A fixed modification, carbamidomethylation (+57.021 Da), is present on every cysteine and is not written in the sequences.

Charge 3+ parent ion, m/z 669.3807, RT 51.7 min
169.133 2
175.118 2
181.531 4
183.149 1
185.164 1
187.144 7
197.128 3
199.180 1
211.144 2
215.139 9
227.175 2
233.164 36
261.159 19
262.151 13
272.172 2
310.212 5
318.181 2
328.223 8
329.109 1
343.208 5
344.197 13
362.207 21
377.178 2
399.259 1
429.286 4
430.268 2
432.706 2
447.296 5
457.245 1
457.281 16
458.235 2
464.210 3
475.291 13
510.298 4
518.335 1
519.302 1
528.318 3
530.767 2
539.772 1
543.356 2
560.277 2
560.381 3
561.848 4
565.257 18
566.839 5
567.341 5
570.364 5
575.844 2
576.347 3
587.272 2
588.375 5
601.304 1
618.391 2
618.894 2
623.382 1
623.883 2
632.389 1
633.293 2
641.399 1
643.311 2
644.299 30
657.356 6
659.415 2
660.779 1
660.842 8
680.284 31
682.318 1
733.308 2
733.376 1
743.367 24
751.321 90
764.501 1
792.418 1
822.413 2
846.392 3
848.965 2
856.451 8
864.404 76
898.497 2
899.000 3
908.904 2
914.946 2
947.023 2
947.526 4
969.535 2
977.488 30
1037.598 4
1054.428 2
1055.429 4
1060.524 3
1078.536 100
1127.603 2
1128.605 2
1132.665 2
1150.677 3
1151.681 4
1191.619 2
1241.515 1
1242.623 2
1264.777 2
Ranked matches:
1) IPVINKVDGTLLVGEDAPR | 99%
Chemical formula: C89H152N24O28
Monoisotopic mass: 2005.1208 Da
Bond coverage: 15 of 18
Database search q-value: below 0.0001
Species: Homo sapiens
Residues whose order the peaks leave open: N5-V7, G9-T10
Identified fragments:
175.118 → y1
183.149 → a2
211.144 → b2
272.172 → y2
310.212 → b3
343.208 → y3
458.235 → y4
510.298 → b10-H2O^2
519.302 → b10^2
566.839 → b11-H2O^2
567.341 → b11-H2O^2 M+1
575.844 → b11^2
587.272 → y5
623.382 → b12-H2O^2
623.883 → b12-H2O^2 M+1
632.389 → b12^2
644.299 → y6
743.367 → y7
764.501 → b7
792.418 → y15^2
848.965 → y16^2
856.451 → y8
898.497 → y17^2
899.000 → y17^2 M+1
947.023 → y18^2
947.526 → y18^2 M+1
969.535 → y9
1037.598 → b10
1127.603 → y11
1128.605 → y11 M+1
1132.665 → b11-H2O
1150.677 → b11
1151.681 → b11 M+1
1242.623 → y12
Apparently also in the isolation window: FITLLADTSDSR/2 at m/z 669.85, with b2 261.159, y2 262.151, b3 362.207, y3 377.178, y4 464.210, b4 475.291, y5 565.257, b5 588.375, b6 659.415, y6 680.284, y7 751.321, y8 864.404, y9 977.488, y10 1078.536, y11 1191.619

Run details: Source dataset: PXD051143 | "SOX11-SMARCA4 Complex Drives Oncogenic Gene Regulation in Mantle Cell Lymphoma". Biological source: Homo sapiens. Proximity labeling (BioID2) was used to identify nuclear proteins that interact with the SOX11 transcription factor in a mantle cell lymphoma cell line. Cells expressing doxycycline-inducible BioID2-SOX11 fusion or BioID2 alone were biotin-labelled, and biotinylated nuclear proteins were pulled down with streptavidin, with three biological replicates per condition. Recorded for this sample: strain: JVM2; material: nuclear protein extract; genotype: BioID2-SOX11 fusion; treatment: doxycycline 0.1 ug/mL and biotin 50 uM; time: 24 h; extract: streptavidin pull-down of biotinylated proteins. The protein sample was treated with trypsin for digestion. The fragmentation method was HCD, and the measurements were made on Orbitrap Fusion Lumos.